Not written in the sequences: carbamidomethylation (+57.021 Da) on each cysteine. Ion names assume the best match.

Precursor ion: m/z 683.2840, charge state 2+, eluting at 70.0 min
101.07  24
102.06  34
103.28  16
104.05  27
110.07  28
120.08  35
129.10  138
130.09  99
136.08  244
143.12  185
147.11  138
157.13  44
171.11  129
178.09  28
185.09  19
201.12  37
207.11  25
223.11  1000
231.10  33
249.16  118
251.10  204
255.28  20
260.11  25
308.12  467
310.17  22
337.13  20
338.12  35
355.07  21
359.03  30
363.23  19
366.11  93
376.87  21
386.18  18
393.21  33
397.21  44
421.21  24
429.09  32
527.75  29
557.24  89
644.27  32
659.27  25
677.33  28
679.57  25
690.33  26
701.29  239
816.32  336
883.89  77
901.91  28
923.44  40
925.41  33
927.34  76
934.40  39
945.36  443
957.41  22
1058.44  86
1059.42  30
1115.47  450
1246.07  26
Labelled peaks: 102.06 is immonium E, 129.10 is y1-H2O+, 130.09 is y1-NH3+, 136.08 is immonium Y, 143.12 is internal GL-CO, 147.11 is y1+, 171.11 is internal GL, 223.11 is a2+, 251.10 is b2+, 308.12 is b3+, 310.17 is y2+, 393.21 is a4+, 397.21 is y3+, 421.21 is b4+, 557.24 is y4+, 644.27 is y5+, 701.29 is y6+, 816.32 is y7+, 927.34 is y8-H2O+, 945.36 is y8+, 1058.44 is y9+, 1115.47 is y10+
ID: SYGLEDGSCSYK
P(correct): 99%
Other possibilities: none in contention
Modifications: only the fixed ones; Molecular formula: C57H84N14O23S; Calculated monoisotopic mass: 1364.5554 Da; Error: -1.5 ppm; Backbone bonds with an ion: 10 of 11; Protein: Heterogeneous nuclear ribonucleoprotein L (HNRNPL, P14866); Protein's organism: Homo sapiens; Observed mass: 1364.553 Da; Stretches of unproven order: S1-Y2

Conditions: The analysed material came from Homo sapiens. The sample: material: colorectal tissue, microdissected cells (FFPE); clinical group: adenoma. Tandem mass spectra were obtained by HCD.